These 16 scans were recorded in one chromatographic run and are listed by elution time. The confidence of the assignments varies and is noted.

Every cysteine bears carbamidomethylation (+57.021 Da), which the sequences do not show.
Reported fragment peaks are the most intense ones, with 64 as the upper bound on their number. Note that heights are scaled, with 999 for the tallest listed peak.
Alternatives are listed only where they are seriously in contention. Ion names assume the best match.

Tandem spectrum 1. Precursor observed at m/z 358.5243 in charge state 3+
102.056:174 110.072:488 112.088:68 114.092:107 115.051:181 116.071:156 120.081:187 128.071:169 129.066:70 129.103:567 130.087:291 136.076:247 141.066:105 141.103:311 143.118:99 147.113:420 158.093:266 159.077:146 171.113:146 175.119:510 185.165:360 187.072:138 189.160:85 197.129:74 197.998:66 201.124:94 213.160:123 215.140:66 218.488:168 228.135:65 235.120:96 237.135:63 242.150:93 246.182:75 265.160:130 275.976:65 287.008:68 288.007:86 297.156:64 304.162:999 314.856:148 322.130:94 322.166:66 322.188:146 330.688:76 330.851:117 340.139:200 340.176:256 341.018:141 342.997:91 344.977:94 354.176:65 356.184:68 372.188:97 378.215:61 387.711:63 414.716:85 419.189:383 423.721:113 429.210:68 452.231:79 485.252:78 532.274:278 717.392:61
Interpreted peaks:
- y1 +R, 175.119
- y2 +E, 304.162
- y3 +D, 419.189
- y4 +L, 532.274
- y5^2 +K(+114.04), 387.711
- y6^2 +E, 452.231
- b2 +IG, 171.113
- y1-NH3, 158.093
- a2, 143.118
- GEK(+114.04) internal, 429.210
- imm(E), 102.056
- imm(R-NH3), 112.088
Candidate: IGEK(+114.04)LDER
Reliability: secure
Taxon: Homo sapiens; Order not shown by the fragments: I1-G2

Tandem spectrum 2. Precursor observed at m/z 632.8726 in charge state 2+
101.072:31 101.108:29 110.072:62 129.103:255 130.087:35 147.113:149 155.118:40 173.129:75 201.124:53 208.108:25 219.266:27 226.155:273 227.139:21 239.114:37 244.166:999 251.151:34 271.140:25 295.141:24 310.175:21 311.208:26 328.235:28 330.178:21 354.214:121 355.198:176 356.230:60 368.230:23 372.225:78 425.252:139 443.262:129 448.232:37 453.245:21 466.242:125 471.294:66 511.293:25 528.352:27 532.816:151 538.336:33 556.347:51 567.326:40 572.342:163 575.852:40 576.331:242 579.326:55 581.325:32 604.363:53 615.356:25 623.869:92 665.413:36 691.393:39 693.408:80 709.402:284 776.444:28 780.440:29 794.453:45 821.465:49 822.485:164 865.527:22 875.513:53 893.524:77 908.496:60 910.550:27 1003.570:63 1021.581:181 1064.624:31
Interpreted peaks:
- y1 +K, 147.113
- y2 +P, 244.166
- y3 +Q, 372.225
- y4 +V, 471.294
- y5 +T, 572.342
- y6 +H, 709.402
- y7 +L, 822.485
- y8 +K(+114.04), 1064.624
- y8^2, 532.816
- y9^2 +S, 576.331
- b2 +LS, 201.124
- b3 +K(+114.04), 443.262
- b4 +L, 556.347
- b5 +H, 693.408
- b6 +T, 794.453
- b7 +V, 893.524
- b8 +Q, 1021.581
- b8^2, 511.293
- y1-H2O, 129.103
- y1-NH3, 130.087
- y2-H2O, 226.155
- y2-NH3, 227.139
- y3-H2O, 354.214
- y6-H2O, 691.393
- y9-H2O^2, 567.326
- b3-H2O, 425.252
- b4-H2O, 538.336
- b6-H2O, 776.444
- b7-H2O, 875.513
- b8-H2O, 1003.570
- a2, 173.129
- a4, 528.352
- a5, 665.413
- a7, 865.527
- precursor-H2O^2, 623.869
- HT internal, 239.114
- LH internal, 251.151
- K(+114.04)L-CO internal, 328.235
- SK(+114.04) internal, 330.178
- K(+114.04)L internal, 356.230
- HTVQ internal, 466.242
- imm(Q), 101.072
- imm(K), 101.108
- imm(H), 110.072
Candidate: LSK(+114.04)LHTVQPK
Reliability: secure
Order not shown by the fragments: none

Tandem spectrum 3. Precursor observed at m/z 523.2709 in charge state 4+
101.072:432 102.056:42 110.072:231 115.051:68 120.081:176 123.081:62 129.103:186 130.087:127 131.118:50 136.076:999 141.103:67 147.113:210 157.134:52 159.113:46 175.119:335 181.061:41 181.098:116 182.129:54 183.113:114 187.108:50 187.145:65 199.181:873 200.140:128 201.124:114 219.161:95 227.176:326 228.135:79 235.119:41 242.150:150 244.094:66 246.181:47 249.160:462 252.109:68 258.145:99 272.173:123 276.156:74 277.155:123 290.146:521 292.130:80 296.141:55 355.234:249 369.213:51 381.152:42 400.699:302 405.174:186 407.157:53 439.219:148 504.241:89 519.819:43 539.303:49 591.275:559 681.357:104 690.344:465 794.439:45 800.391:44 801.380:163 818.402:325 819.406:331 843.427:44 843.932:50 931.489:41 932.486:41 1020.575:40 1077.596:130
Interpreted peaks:
- y1 +K, 147.113
- y2 +E, 276.156
- y3 +Y, 439.219
- y4 +K(+114.04), 681.357
- y5 +L, 794.439
- y8 +PSV, 1077.596
- y8^2, 539.303
- y13^2, 843.427
- b2 +IY, 277.155
- y1-H2O, 129.103
- y1-NH3, 130.087
- y2-H2O, 258.145
- a2, 249.160
- ENH internal, 381.152
- YQD internal, 407.157
- imm(Q), 101.072
- imm(E), 102.056
- imm(H), 110.072
- imm(Y), 136.076
- y13^2 M+1, 843.932
Candidate: IYQDLENHPSVLK(+114.04)YEK
Reliability: secure
Taxon: Homo sapiens; Order not shown by the fragments: I1-Y2, D4-H8, P9-V11

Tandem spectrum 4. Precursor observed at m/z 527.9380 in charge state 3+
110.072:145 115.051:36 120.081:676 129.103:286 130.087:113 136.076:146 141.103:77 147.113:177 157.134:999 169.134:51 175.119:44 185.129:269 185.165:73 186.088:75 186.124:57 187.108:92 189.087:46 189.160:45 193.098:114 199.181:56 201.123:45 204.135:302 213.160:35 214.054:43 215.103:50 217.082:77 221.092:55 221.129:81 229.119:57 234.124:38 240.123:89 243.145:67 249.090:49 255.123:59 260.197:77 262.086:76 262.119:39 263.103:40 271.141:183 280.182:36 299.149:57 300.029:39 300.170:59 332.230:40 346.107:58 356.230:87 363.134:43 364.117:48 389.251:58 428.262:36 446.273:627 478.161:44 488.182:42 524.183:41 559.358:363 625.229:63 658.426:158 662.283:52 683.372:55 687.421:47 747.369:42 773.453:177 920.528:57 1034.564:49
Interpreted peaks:
- y1 +K, 147.113
- y2 +G, 204.135
- y3 +K(+114.04), 446.273
- y4 +I, 559.358
- y4^2, 280.182
- y5 +V, 658.426
- y6 +D, 773.453
- y7 +F, 920.528
- y8 +N, 1034.564
- b2 +AL, 185.129
- b6, 662.283
- y1-H2O, 129.103
- y1-NH3, 130.087
- y2-H2O, 186.124
- y2-NH3, 187.108
- y3-H2O, 428.262
- y12-NH3^2, 747.369
- a2, 157.134
- VI-CO internal, 185.165
- DT-CO internal, 189.087
- LD-CO internal, 201.123
- VI internal, 213.160
- DV internal, 215.103
- DT internal, 217.082
- LD internal, 229.119
- NF-CO internal, 234.124
- TM(+15.99) internal, 249.090
- M(+15.99)N internal, 262.086
- NF internal, 262.119
- FD internal, 263.103
- K(+114.04)G internal, 300.170
- DTM(+15.99)-H2O internal, 346.107
- IK(+114.04) internal, 356.230
- TM(+15.99)N internal, 363.134
- DTM(+15.99) internal, 364.117
- DTM(+15.99)N internal, 478.161
- M(+15.99)NFD internal, 524.183
- imm(F), 120.081
Candidate: ALDTM(+15.99)NFDVIK(+114.04)GK
Reliability: secure
Order not shown by the fragments: A1-L2, D3-M5

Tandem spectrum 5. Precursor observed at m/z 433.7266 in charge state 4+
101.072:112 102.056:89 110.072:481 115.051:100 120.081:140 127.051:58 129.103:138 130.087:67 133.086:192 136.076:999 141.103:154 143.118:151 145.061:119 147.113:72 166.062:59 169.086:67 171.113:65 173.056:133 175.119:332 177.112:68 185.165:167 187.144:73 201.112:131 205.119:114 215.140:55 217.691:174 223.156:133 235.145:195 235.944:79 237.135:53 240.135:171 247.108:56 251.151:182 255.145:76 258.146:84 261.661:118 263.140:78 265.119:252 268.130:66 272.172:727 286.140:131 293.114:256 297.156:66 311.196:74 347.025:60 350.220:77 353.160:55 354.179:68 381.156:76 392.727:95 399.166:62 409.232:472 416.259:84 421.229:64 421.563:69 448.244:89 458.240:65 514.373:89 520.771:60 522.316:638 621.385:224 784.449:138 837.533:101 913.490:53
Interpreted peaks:
- y1 +R, 175.119
- y2 +P, 272.172
- y3 +H, 409.232
- y3^2, 205.119
- y4 +L, 522.316
- y4^2, 261.661
- y5 +V, 621.385
- y5^2, 311.196
- y6 +Y, 784.449
- y6^2, 392.727
- y7 +E, 913.490
- b2 +N(+0.98)G, 173.056
- b3 +L, 286.140
- y2-NH3, 255.145
- y7-H2O^2, 448.244
- b3-H2O, 268.130
- a2, 145.061
- a3, 258.146
- GL-CO internal, 143.118
- GL internal, 171.113
- LH-CO internal, 223.156
- YV-CO internal, 235.145
- LH internal, 251.151
- YV internal, 263.140
- YE-CO internal, 265.119
- YE internal, 293.114
- VLH internal, 350.220
- imm(Q), 101.072
- imm(E), 102.056
- imm(H), 110.072
- imm(Y), 136.076
Candidate: N(+0.98)GLQK(+114.04)YEYVLHPR
Reliability: probable
Taxon: Homo sapiens; Order not shown by the fragments: N1-G2, Q4-Y6

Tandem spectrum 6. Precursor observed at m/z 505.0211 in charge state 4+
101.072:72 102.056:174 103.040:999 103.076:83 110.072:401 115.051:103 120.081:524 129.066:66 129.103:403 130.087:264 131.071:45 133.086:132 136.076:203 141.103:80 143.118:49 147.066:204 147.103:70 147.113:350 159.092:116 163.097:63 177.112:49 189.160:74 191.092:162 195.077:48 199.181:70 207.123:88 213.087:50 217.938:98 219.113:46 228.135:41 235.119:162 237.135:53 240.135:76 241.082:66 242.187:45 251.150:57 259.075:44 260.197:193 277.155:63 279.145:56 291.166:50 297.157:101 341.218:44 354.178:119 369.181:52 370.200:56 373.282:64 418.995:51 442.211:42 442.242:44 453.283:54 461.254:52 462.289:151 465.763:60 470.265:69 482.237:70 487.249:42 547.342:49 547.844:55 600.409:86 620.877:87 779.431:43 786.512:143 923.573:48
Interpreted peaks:
- y1 +K, 147.113
- y2 +L, 260.197
- y3 +L, 373.282
- y5 +NL, 600.409
- y7 +SV, 786.512
- y8 +H, 923.573
- y8^2, 462.289
- y10^2 +AV, 547.342
- y11^2 +F, 620.877
- y1-H2O, 129.103
- y1-NH3, 130.087
- y2-H2O, 242.187
- y8-H2O^2, 453.283
- b2-H2O, 354.178
- b3-H2O, 482.237
- a1, 102.056
- NLL internal, 341.218
- imm(Q), 101.072
- imm(H), 110.072
- imm(F), 120.081
- y10^2 M+1, 547.844
Candidate: EK(+114.04)QEM(+15.99)FAVHSVNLLLK via the M+1 peak
Reliability: secure
Taxon: Homo sapiens; Order not shown by the fragments: E1-M5, A7-V8, S10-V11, N12-L13

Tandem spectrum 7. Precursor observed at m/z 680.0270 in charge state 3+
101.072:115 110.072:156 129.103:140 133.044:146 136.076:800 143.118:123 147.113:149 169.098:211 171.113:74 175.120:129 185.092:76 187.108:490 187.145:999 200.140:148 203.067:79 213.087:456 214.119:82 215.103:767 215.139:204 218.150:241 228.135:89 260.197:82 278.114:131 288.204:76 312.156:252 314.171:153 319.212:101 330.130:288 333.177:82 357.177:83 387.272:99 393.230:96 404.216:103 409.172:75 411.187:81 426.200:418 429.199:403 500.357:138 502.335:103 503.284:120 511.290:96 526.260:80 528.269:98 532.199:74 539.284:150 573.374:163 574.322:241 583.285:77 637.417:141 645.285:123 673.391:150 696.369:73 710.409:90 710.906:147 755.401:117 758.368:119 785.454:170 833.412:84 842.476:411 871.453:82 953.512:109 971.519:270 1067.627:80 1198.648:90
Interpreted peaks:
- y1 +K, 147.113
- y2 +L, 260.197
- y3 +K(+114.04), 502.335
- y4 +A, 573.374
- y6 +PD, 785.454
- y6^2, 393.230
- y7 +G, 842.476
- y8 +E, 971.519
- y10 +NI, 1198.648
- y13^2 +PDV, 755.401
- b2 +VD, 215.103
- b3 +V, 314.171
- b4 +D, 429.199
- b5 +V, 528.269
- y1-H2O, 129.103
- y8-H2O, 953.512
- b4-H2O, 411.187
- a2, 187.108
- DVP internal, 312.156
- DVD internal, 330.130
- NIE internal, 357.177
- PDVN internal, 426.200
- PDAK(+114.04) internal, 526.260
- PDVNI internal, 539.284
Candidate: VDVDVPDVNIEGPDAK(+114.04)LK via the M+1 peak
Reliability: secure
Taxon: Homo sapiens; Order not shown by the fragments: V1-D2, P6-V8, N9-I10, P13-D14

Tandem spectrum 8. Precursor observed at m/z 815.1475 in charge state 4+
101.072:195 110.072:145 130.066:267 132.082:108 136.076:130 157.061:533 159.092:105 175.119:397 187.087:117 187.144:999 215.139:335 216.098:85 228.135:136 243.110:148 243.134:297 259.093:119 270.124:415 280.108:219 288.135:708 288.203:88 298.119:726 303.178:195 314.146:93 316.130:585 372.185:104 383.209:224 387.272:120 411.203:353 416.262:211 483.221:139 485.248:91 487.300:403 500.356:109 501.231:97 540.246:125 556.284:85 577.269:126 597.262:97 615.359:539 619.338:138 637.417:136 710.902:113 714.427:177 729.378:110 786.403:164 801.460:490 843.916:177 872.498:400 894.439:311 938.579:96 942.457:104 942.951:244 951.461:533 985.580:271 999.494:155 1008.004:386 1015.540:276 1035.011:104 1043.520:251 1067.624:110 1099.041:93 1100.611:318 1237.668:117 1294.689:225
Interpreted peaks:
- y1 +R, 175.119
- y2 +Q, 303.178
- y3 +L, 416.262
- y4 +A, 487.300
- y5 +Q, 615.359
- y6 +V, 714.427
- y7 +S, 801.460
- y8 +A, 872.498
- y9 +L, 985.580
- y10 +D, 1100.611
- y11 +H, 1237.668
- y11^2, 619.338
- y12 +G, 1294.689
- y13^2 +Y, 729.378
- y14^2 +N, 786.403
- y15^2 +D, 843.916
- y16^2 +T, 894.439
- y17^2 +N, 951.461
- y18^2 +L, 1008.004
- y19^2 +A, 1043.520
- b2 +EW, 316.130
- y17-H2O^2, 942.457
- y17-NH3^2, 942.951
- y18-NH3^2, 999.494
- y19-NH3^2, 1035.011
- y20-NH3^2, 1099.041
- b2-H2O, 298.119
- b3-H2O, 411.203
- b4-H2O, 540.246
- b8-H2O^2, 577.269
- a2, 288.135
- IE-CO internal, 215.139
- NT internal, 216.098
- LN internal, 228.135
- NQ internal, 243.110
- IE internal, 243.134
- EE internal, 259.093
- NQA internal, 314.146
- EEK(+114.04)-H2O internal, 483.221
- K(+114.04)NQ internal, 485.248
- EEK(+114.04) internal, 501.231
- K(+114.04)NQA internal, 556.284
- imm(Q), 101.072
- imm(H), 110.072
- imm(Y), 136.076
- imm(W), 159.092
Candidate: EWIEEK(+114.04)NQALNTDNYGHDLASVQALQR via the M+1 peak
Reliability: probable
Taxon: Homo sapiens; Order not shown by the fragments: E1-W2, I3-Q8

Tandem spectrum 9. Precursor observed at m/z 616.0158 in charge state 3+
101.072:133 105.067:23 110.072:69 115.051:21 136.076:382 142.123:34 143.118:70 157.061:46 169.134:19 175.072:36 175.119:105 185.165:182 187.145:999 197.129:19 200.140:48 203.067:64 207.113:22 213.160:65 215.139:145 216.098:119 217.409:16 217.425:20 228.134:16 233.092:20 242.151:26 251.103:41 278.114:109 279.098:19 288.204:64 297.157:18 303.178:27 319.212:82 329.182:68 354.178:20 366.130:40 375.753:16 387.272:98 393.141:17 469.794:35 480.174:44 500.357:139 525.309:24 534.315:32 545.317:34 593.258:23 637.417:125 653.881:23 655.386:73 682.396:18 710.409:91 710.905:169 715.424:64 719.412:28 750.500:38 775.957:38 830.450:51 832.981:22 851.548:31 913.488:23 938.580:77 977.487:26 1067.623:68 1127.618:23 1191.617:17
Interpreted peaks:
- y1 +R, 175.119
- y2 +Q, 303.178
- y3 +K(+114.04), 545.317
- y5 +GL, 715.424
- y6 +D, 830.450
- y7 +M(+15.99), 977.487
- y9 +TL, 1191.617
- b2 +IV, 213.160
- y7-CH4SO, 913.488
- y9-CH4SO, 1127.618
- a2, 185.165
- imm(Q), 101.072
Candidate: IVSQLLTLM(+15.99)DGLK(+114.04)QR via the M+1 peak
Reliability: probable
Taxon: Homo sapiens; Order not shown by the fragments: I1-V2, S3-L6, T7-L8, G11-L12

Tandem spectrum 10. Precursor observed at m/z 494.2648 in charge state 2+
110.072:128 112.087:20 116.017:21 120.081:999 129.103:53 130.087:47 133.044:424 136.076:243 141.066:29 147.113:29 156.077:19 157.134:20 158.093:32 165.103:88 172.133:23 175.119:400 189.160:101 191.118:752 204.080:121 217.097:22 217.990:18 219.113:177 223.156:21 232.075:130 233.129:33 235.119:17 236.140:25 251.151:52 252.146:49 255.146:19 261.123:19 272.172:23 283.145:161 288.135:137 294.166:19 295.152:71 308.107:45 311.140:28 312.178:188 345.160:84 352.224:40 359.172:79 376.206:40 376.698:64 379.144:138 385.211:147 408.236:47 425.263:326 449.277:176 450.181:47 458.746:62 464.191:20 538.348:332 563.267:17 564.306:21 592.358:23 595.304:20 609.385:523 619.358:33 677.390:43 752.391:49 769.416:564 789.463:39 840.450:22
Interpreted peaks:
- y1 +R, 175.119
- y2 +H, 312.178
- y3 +L, 425.263
- y4 +I, 538.348
- y5 +A, 609.385
- y6 +C, 769.416
- y6^2, 385.211
- y7^2 +F, 458.746
- b2 +AF, 219.113
- b3 +C, 379.144
- b4 +A, 450.181
- b5 +I, 563.267
- y1-NH3, 158.093
- y2-H2O, 294.166
- y2-NH3, 295.152
- y3-NH3, 408.236
- y5-NH3, 592.358
- y6-NH3, 752.391
- y6-NH3^2, 376.698
- a2, 191.118
- CA-CO internal, 204.080
- LH-CO internal, 223.156
- CA internal, 232.075
- LH internal, 251.151
- FC internal, 308.107
- CAI internal, 345.160
- imm(H), 110.072
- imm(R-NH3), 112.087
- imm(F), 120.081
- imm(C(cam)), 133.044
Candidate: AFCAILHR
Reliability: secure
Order not shown by the fragments: none

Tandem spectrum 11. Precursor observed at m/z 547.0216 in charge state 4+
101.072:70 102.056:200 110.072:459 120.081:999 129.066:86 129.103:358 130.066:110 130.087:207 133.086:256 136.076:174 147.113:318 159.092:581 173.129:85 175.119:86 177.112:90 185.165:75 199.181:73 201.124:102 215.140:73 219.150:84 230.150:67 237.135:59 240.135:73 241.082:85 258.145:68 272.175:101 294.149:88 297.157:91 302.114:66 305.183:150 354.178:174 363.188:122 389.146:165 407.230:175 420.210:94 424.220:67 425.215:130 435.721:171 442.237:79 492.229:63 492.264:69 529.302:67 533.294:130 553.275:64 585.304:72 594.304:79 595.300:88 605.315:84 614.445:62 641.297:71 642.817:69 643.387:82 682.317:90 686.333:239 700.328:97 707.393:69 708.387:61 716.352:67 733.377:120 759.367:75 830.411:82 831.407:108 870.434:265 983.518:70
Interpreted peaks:
- y1 +K, 147.113
- y3 +SE, 363.188
- y4 +E, 492.229
- y5 +L, 605.315
- y6 +Q, 733.377
- y7 +H, 870.434
- y7^2, 435.721
- y8 +I, 983.518
- y8^2, 492.264
- y9^2 +W, 585.304
- y10^2 +D, 642.817
- y11^2 +S, 686.333
- b5, 700.328
- y1-H2O, 129.103
- y1-NH3, 130.087
- y2-H2O, 258.145
- y6-NH3, 716.352
- b2-H2O, 354.178
- b3-H2O, 425.215
- b4-H2O, 553.275
- b5-H2O, 682.317
- a1, 102.056
- LS-CO internal, 173.129
- LS internal, 201.124
- DW internal, 302.114
- SDW internal, 389.146
- imm(Q), 101.072
- imm(H), 110.072
- imm(W), 159.092
Candidate: EK(+114.04)AQELSDWIHQLESEK via the M+1 peak
Reliability: secure
Taxon: Homo sapiens; Order not shown by the fragments: E1-E5, S15-E16

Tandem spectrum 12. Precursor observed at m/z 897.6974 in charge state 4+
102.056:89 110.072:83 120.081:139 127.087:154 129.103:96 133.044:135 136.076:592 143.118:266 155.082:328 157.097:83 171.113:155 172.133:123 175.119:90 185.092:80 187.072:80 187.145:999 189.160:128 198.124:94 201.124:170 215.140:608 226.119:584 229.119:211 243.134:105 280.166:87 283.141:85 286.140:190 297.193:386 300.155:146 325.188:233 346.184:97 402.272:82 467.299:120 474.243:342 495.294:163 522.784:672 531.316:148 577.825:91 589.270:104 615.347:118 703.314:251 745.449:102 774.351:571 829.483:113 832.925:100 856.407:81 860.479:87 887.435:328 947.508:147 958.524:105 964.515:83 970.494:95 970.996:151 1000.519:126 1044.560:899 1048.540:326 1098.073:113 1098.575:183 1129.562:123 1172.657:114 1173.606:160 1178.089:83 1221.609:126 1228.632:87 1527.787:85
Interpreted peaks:
- y1 +R, 175.119
- y3 +GN, 346.184
- y4 +Q, 474.243
- y5 +D, 589.270
- y6 +N, 703.314
- y7 +A, 774.351
- y8 +I, 887.435
- y9 +I, 1000.519
- y10 +E, 1129.562
- y11 +V, 1228.632
- y13 +GK(+114.04), 1527.787
- y14^2 +H, 832.925
- y16^2 +FQ, 970.494
- y18^2 +GV, 1048.540
- y19^2 +V, 1098.073
- y20^2 +C, 1178.089
- y21^2 +S, 1221.609
- b2 +GP, 155.082
- b3 +A, 226.119
- b4 +V, 325.188
- b6 +GI, 495.294
- b11-H2O, 964.515
- a2, 127.087
- a3, 198.124
- a4, 297.193
- a6, 467.299
- VG-CO internal, 129.103
- AV-CO internal, 143.118
- VG internal, 157.097
- AV internal, 171.113
- ID-CO internal, 201.124
- EI-CO internal, 215.140
- ID internal, 229.119
- EI internal, 243.134
- GID internal, 286.140
- imm(E), 102.056
- imm(H), 110.072
- imm(F), 120.081
- imm(C(cam)), 133.044
- imm(Y), 136.076
- y16^2 M+1, 970.996
- y19^2 M+1, 1098.575
Candidate: GPAVGIDLGTTYSCVGVFQHGK(+114.04)VEIIANDQGNR via the M+1 peak
Reliability: secure
Taxon: Homo sapiens; Order not shown by the fragments: G1-P2, G5-I6, D7-Y12, G16-V17, F18-Q19, G21-K22, G31-N32

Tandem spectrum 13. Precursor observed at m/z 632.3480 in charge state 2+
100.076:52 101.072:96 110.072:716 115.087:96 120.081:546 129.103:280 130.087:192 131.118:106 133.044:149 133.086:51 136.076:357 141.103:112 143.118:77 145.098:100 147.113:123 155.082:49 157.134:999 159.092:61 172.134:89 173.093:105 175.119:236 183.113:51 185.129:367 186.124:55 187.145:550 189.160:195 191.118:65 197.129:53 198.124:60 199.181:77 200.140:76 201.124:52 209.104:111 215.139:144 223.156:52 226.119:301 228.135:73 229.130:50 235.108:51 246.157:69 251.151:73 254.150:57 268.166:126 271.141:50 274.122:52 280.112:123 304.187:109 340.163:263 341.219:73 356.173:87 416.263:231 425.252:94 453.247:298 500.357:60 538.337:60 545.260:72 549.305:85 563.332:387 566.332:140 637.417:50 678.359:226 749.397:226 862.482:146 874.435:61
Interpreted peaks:
- y1 +R, 175.119
- y2 +A, 246.157
- y4 +GL, 416.263
- y5 +F, 563.332
- y6 +D, 678.359
- y7 +A, 749.397
- y8 +I, 862.482
- b2 +IC, 274.122
- y2-NH3, 229.130
- imm(F), 120.081
- imm(C(cam)), 133.044
Candidate: ICKIADFGLAR
Reliability: secure
Taxon: Homo sapiens; Order not shown by the fragments: I1-C2, G8-L9

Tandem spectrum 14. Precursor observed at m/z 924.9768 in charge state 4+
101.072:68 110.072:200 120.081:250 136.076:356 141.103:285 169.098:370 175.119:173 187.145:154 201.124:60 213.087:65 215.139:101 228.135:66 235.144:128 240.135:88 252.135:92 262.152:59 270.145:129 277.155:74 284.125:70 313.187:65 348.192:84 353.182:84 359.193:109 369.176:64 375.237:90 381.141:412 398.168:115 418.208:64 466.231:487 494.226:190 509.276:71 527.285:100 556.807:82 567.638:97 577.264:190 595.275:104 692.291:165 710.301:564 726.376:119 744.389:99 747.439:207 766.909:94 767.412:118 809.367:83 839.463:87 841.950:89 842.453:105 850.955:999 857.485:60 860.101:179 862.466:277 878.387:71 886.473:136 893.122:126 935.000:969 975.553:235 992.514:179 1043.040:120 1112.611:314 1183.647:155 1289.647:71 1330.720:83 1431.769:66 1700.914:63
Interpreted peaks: nothing assigned
Candidate: not identified

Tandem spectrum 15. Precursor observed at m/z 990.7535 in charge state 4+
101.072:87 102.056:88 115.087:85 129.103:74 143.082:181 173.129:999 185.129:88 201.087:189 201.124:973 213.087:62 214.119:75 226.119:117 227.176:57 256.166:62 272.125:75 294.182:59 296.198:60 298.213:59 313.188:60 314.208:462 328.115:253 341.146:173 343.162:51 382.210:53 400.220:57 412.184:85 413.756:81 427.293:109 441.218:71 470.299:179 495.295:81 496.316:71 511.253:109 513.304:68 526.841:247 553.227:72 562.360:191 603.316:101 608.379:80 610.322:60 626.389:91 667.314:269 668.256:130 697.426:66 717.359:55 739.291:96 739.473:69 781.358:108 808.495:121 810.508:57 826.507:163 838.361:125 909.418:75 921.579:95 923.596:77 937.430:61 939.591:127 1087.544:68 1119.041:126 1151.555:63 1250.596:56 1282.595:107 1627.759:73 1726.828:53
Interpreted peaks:
- y2 +FK, 294.182
- y3 +M(+15.99), 441.218
- y5 +PE, 667.314
- y6 +N, 781.358
- y7 +Q, 909.418
- y8 +K(+114.04), 1151.555
- y12, 1627.759
- y13 +V, 1726.828
- y18^2, 1119.041
- y21^2 +PDD, 1282.595
- b2 +TV, 201.124
- b3 +L, 314.208
- b4 +L, 427.293
- b8, 826.507
- b9 +L, 939.591
- y1-H2O, 129.103
- y5-CH4SO, 603.316
- y6-CH4SO, 717.359
- y21-CH4SO^2, 1250.596
- b3-H2O, 296.198
- b5-H2O, 496.316
- b8-H2O, 808.495
- b9-H2O, 921.579
- a2, 173.129
- AA-CO internal, 115.087
- AA internal, 143.082
- AL internal, 185.129
- AE internal, 201.087
- PD internal, 213.087
- AAA internal, 214.119
- PQ internal, 226.119
- LL internal, 227.176
- LAA internal, 256.166
- AAE internal, 272.125
- ALL internal, 298.213
- LQA internal, 313.188
- PDD internal, 328.115
- DPQ internal, 341.146
- AAAE internal, 343.162
- SLQA internal, 400.220
- PQDA internal, 412.184
- PQDAV internal, 511.253
- PDDPQ internal, 553.227
- PQDAVV internal, 610.322
- PDDPQD internal, 668.256
- imm(Q), 101.072
- imm(E), 102.056
Candidate: TVLLSLQALLAAAEPDDPQDAVVANQYK(+114.04)QNPEM(+15.99)FK via the M+2 peak
Reliability: probable
Taxon: Homo sapiens; Order not shown by the fragments: T1-V2, S5-A8, L10-E14, P15-D17, P18-V22, A24-Y27, P31-E32, F34-K35

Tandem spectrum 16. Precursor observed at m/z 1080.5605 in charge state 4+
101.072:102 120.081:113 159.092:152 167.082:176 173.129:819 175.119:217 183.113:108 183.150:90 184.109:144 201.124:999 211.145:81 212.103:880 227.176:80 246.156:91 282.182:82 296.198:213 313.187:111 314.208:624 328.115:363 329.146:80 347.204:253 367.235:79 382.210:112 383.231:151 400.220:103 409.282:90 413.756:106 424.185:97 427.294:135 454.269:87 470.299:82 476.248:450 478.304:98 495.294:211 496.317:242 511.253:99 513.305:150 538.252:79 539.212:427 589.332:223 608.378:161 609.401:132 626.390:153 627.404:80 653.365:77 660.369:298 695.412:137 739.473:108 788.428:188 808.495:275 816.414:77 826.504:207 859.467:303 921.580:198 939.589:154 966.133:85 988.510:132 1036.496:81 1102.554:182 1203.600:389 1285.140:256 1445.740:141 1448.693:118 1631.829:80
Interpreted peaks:
- y1 +R, 175.119
- y2 +A, 246.156
- y3 +T, 347.204
- y4 +E, 476.248
- y5 +I, 589.332
- y6 +A, 660.369
- y7 +Q, 788.428
- y8 +A, 859.467
- y9 +E, 988.510
- y10 +N, 1102.554
- y11 +T, 1203.600
- y12 +K(+114.04), 1445.740
- y13 +W, 1631.829
- y13^2, 816.414
- y22^2, 1285.140
- y25^2 +PDD, 1448.693
- y25^3, 966.133
- y27^3 +PN, 1036.496
- b2 +TV, 201.124
- b3 +L, 314.208
- b4 +L, 427.294
- b6 +SI, 627.404
- b8 +QA, 826.504
- b9 +L, 939.589
- b2-H2O, 183.113
- b3-H2O, 296.198
- b4-H2O, 409.282
- b5-H2O, 496.317
- b6-H2O, 609.401
- b8-H2O, 808.495
- b9-H2O, 921.580
- a2, 173.129
- PL-CO internal, 183.150
- PN-CO internal, 184.109
- PL internal, 211.145
- PN internal, 212.103
- LL internal, 227.176
- PLA internal, 282.182
- IQA internal, 313.187
- PDD internal, 328.115
- NDV internal, 329.146
- SIQA internal, 400.220
- PNPD internal, 424.185
- PLAND internal, 511.253
- PDDPL internal, 538.252
- PNPDD internal, 539.212
- imm(Q), 101.072
- imm(W), 159.092
Candidate: TVLLSIQALLSAPNPDDPLANDVAEQWK(+114.04)TNEAQAIETAR via the M+2 peak
Reliability: probable
Taxon: Homo sapiens; Order not shown by the fragments: T1-V2, S5-I6, Q7-A8, L10-A12, P13-N14, P15-D17, P18-Q26

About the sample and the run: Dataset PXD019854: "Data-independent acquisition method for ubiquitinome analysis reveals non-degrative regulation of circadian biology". The sample is from Homo sapiens. Experimental condition: strain: U2OS; material: cells; treatment: MG132 (proteasome inhibitor); dose: 10 µM; time: 4 h; medium: DMEM with 10% fetal bovine serum; extract: diGly (K-ε-GG) antibody enrichment; fraction: pool P2. The proteins underwent trypsin digestion. Tandem mass spectra were obtained on Q Exactive by means of HCD fragmentation.